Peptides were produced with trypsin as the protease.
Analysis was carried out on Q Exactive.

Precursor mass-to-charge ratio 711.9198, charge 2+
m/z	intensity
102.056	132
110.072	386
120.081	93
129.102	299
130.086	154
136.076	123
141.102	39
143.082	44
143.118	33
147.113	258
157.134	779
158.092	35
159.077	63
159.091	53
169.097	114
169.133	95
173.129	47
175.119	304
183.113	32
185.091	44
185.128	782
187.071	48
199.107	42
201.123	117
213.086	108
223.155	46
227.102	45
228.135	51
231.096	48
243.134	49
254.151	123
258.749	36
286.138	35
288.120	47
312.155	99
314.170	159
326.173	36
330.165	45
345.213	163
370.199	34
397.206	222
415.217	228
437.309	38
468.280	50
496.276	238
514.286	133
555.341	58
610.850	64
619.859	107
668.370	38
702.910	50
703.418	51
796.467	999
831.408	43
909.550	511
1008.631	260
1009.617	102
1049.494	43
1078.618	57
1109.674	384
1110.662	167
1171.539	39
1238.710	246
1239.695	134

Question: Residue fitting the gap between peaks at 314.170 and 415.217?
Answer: The residue mass of threonine (T) is 101.048, which matches the gap of 101.047.

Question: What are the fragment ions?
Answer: 147.113 = y1 +K; 345.213 = y3 +PT; 796.467 = y7; 909.550 = y8 +L; 1109.674 = y10 +TV; 555.341 = y10^2; 1238.710 = y11 +E; 619.859 = y11^2; 185.128 = b2 +AL; 314.170 = b3 +E; 415.217 = b4 +T; 514.286 = b5 +V; 1078.618 = b10; 129.102 = y1-H2O; 130.086 = y1-NH3; 610.850 = y11-H2O^2; 397.206 = b4-H2O; 496.276 = b5-H2O; 157.134 = a2; 702.910 = p-H2O^2; 173.129 = TV-CO internal; 183.113 = TV-H2O internal; 199.107 = PT internal; 201.123 = TV internal; 213.086 = ET-H2O internal; 231.096 = ET internal; 243.134 = LE internal; 312.155 = ETV-H2O internal; 330.165 = ETV internal; 102.056 = E immonium; 703.418 = p-H2O^2+i

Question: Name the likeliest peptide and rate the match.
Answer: {"ALETVLPRPTPTK": "99%"}

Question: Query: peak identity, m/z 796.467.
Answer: mz=796.467; ion=y7; description=the last 7 residues (PRPTPTK), charge 1+